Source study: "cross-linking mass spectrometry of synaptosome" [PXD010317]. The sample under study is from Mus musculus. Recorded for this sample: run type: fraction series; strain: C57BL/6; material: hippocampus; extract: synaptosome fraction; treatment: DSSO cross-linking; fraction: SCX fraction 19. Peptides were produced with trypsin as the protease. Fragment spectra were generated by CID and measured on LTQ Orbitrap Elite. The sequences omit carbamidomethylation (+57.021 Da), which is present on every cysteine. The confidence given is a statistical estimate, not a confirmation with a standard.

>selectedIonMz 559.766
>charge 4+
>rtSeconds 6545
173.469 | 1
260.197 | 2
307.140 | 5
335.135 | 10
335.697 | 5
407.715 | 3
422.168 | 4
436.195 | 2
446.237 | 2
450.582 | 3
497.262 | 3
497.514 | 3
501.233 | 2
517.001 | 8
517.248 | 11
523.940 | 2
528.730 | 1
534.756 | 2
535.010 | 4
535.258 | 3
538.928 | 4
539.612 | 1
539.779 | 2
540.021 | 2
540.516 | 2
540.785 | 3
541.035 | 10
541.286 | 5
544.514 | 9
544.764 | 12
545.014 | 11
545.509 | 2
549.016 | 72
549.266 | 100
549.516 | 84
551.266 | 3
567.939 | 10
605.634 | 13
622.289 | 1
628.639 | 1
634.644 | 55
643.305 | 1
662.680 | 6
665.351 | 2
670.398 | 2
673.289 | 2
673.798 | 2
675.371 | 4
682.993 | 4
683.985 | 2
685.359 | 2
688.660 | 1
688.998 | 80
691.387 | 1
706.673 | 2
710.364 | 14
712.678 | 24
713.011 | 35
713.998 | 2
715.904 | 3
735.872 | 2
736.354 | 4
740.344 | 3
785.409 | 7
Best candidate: (+43.01)-GAYSLSIRDWDDMKGDHVK, probability 0.80 or other, probability 0.20
Observed mass: 2235.035 Da
Labelled peaks: 307.140 (a3), 335.135 (b3), 407.715 (y7++), 422.168 (b4), 446.237 (b8++), 501.233 (y12+++), 517.001 (y17++++), 517.248 (y17++++ M+1), 534.756 (y18++++), 535.010 (y18++++ M+1), 535.258 (y18++++ M+2), 538.928 (y13+++), 567.939 (y14+++), 605.634 (y15+++), 622.289 (b6), 634.644 (y16+++), 673.289 (y11++), 688.998 (y17+++), 712.678 (y18+++), 713.011 (y18+++ M+1)